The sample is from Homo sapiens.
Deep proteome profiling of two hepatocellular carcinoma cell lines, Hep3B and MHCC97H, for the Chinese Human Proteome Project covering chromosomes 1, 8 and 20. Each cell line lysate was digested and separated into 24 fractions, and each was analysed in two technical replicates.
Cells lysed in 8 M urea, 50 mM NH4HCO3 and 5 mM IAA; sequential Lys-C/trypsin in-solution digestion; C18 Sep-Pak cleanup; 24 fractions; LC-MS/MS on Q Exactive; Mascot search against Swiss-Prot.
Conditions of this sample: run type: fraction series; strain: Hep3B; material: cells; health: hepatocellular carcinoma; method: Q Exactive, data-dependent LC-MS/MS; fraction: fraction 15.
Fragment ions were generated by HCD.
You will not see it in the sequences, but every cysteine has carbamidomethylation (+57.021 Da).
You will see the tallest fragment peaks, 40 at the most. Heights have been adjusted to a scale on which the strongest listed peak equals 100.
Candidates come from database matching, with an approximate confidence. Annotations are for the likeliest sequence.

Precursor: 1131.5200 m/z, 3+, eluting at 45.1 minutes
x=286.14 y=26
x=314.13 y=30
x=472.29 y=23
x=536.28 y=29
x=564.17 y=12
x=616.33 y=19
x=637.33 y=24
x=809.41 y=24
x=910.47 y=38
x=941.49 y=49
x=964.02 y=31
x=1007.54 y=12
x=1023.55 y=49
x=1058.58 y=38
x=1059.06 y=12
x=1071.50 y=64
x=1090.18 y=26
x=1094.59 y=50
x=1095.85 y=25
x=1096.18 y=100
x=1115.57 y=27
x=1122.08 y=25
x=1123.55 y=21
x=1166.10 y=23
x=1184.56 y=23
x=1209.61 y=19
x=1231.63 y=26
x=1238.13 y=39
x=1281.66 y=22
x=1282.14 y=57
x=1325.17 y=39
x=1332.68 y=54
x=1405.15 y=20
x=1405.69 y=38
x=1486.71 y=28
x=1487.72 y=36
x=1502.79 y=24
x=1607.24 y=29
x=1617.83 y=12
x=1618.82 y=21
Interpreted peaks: 536.28 = y4, 637.33 = y5, 809.41 = y7, 910.47 = y8, 1023.55 = y9, 1094.59 = y10, 1231.63 = y11, 616.33 = y11^2, 1332.68 = y12, 1502.79 = y14, 1617.83 = y15, 964.02 = y18^2, 1007.54 = y19^2, 1115.57 = y21^2, 1166.10 = y22^2, 1209.61 = y23^2, 1238.13 = y24^2, 1281.66 = y25^2, 1325.17 = y26^2, 1405.15 = y27^2, 1486.71 = y28^2, 286.14 = internal-TSP, 1618.82 = y15 13C
Putative IDs:
1. (carb)-M(ox)ETYCSSGSTDTSPVIDAVTHALTATTPYTR - fairly confident
Modified residues: carbamylation on the N-terminus and oxidation on M1; Chemical formula: C141H222N38O55S2; Monoisotopic mass: 3391.5184 Da; Error: +5.8 ppm; Intensity explained: 52%; Taxon: Homo sapiens; Precursor neutral mass: 3391.538 Da; Order taken from the database: M1-T3, D11-T12, P14-I16, A18-V19, A25-T26, P28-R31